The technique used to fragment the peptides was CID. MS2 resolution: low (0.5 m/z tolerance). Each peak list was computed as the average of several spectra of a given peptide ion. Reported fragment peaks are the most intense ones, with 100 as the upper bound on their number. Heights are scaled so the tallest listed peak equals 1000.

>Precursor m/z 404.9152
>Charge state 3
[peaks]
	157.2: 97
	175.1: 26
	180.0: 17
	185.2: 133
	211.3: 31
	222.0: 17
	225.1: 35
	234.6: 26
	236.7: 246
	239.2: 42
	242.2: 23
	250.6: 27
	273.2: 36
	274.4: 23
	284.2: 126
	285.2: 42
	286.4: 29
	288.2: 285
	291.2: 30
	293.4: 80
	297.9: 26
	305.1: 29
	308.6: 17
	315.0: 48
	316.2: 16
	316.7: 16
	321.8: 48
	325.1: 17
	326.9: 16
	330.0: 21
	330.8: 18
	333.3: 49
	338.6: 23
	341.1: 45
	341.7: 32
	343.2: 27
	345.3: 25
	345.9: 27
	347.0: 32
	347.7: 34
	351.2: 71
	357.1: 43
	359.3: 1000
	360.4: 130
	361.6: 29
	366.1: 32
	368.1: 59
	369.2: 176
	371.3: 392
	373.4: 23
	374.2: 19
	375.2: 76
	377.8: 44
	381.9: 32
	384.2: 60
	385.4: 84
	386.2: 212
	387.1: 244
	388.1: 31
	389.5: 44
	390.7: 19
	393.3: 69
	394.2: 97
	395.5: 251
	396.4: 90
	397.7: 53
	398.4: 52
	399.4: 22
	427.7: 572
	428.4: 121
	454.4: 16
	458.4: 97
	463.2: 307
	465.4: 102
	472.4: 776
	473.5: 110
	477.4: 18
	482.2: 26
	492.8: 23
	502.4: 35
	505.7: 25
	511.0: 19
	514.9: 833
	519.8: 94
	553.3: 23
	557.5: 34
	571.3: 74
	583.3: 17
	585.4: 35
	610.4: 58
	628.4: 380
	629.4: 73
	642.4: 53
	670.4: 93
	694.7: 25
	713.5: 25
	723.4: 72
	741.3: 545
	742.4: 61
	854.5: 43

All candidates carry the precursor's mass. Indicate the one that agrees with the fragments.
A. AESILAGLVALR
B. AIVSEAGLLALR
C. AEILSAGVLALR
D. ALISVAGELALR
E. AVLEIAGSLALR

The answer is AIVSEAGLLALR, option B. How many b and y ions does each candidate match? 13 for A, 21 for B, 16 for C, 15 for D and 12 for E.

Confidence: secure, 99%
Assigned peaks: 157.2 [a2 or y1-H2O], 175.1 [y1], 185.2 [b2], 236.7 [y4++], 284.2 [b3], 288.2 [y2], 321.8 [y6++], 359.3 [y3], 360.4 [y3 13C], 371.3 [b4 or b8++], 427.7 [b9++], 463.2 [b10++], 465.4 [y9++], 472.4 [y4], 473.5 [y4 13C], 514.9 [y10++], 519.8 [b11++], 585.4 [y5], 628.4 [b7], 629.4 [b7 13C], 642.4 [y6], 713.5 [y7], 854.5 [b9]